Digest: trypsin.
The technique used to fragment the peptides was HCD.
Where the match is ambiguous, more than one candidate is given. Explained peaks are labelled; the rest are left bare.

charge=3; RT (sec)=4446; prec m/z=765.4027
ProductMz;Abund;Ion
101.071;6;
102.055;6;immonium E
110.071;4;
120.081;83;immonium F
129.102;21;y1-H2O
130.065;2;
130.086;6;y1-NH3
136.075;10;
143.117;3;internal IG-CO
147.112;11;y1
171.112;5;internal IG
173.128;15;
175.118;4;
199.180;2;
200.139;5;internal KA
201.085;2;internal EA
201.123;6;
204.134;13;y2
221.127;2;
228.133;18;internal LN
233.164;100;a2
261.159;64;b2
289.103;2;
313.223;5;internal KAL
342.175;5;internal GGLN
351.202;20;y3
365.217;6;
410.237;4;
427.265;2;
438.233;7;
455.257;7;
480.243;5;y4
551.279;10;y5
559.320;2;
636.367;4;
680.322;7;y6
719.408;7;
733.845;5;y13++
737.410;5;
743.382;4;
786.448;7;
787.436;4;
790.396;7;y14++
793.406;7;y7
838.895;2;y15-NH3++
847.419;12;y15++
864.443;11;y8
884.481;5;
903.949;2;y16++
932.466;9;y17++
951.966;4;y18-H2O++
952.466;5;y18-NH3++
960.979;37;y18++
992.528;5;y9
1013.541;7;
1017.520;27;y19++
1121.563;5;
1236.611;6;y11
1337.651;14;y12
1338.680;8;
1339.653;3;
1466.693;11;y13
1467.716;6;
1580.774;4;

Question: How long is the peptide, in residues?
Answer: A total of 21 residues.

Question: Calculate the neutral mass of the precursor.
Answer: That works out to 2293.186 Da: (m/z − 1.00728) × 3.

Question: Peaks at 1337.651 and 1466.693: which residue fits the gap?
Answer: The match is glutamate (E): gap 129.042, residue mass 129.043.

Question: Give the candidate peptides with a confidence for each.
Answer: LFIGGLNLETDEKALEAEFGK [very high, 99%]

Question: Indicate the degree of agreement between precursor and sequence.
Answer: Compared with the calculated m/z (765.4020), the error amounts to +0.9 ppm.

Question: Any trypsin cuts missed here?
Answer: Yes: after K13 (1 in all).

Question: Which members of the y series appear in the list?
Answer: y1, y2, y3, y4, y5, y6, y7, y8, y9, y11, y12, y13, y14, y15, y16, y17, y18 and y19.

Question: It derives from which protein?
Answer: RNA-binding motif protein, X-linked-like-2 (RBMXL2, O75526), residues 10 to 30.